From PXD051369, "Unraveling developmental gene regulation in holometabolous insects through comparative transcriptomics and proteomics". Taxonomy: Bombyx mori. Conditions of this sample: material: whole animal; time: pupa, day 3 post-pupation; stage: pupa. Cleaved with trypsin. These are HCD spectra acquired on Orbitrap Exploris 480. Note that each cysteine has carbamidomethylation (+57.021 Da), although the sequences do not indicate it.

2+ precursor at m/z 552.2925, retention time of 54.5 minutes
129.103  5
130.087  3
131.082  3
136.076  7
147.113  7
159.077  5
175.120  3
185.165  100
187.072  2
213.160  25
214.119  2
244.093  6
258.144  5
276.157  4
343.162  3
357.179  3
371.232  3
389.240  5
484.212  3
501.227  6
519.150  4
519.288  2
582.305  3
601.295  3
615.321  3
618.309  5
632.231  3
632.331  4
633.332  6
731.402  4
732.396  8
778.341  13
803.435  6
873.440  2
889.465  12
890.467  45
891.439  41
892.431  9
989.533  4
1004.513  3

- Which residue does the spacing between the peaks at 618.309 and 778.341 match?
  Observed difference: 160.032. Matching residue: cysteine (C) with carbamidomethylation. Residue mass: 160.031.

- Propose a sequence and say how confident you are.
  #1 VILCNDEIK, probability 0.98

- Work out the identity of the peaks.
  a2 (185.165), b2 (213.160), y6 (778.341), y1 (147.113), y3 (389.240), y5 (618.309), y1-H2O (129.103), int. CNDE (519.150), b5-H2O (582.305), y3-H2O (371.232), y1-NH3 (130.087), y8 (1004.513)

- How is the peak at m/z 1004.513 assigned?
  You are looking at y8 at m/z 1004.513, which corresponds to the last 8 residues (ILCNDEIK), charge 1+.

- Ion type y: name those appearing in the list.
  y1, y3, y5, y6 and y8.